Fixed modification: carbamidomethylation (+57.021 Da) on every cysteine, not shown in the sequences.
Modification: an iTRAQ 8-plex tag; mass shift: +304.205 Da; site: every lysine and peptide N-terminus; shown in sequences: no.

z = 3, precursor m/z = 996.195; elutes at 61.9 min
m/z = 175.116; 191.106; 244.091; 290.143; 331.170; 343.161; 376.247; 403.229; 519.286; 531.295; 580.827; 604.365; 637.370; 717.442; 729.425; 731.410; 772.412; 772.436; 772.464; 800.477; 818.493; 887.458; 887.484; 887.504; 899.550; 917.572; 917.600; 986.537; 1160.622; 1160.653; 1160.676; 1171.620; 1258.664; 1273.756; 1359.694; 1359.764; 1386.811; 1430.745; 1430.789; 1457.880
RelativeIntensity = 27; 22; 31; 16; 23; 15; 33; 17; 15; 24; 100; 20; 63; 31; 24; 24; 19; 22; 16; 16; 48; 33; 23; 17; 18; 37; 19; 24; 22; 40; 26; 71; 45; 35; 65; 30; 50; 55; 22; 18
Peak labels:
y1	175.116
y2	290.143
int. VNE	343.161
b1	376.247
y3	403.229
y4	531.295
b3	604.365
b4	717.442
y6	772.436
b5-H2O	800.477
b5	818.493
y7	887.458
b6-H2O	899.550
b6	917.572
y8	986.537
b8	1160.653
y10	1171.620
y11	1258.664
b9	1273.756
y12	1359.694
b10	1386.811
y13	1430.745
b11	1457.880
Proposed sequence: AIDITVNELLAVATSGQVDQIQLDR (confidence 99%)
PTMs: only the fixed ones
Share of listed intensity explained: 61%
Backbone bonds with an ion: 20 of 24
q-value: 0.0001
Precursor neutral mass: 2985.563 Da
Residues the ladder does not order: I2-D3, N7-E8, G16-Q17, Q20-I21

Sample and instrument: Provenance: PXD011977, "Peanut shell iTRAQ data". Origin (species): Arachis hypogaea. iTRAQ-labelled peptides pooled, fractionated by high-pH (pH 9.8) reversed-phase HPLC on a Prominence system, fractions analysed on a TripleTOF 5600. Peptides were produced with trypsin as the protease. The peptides were measured on TripleTOF 5600.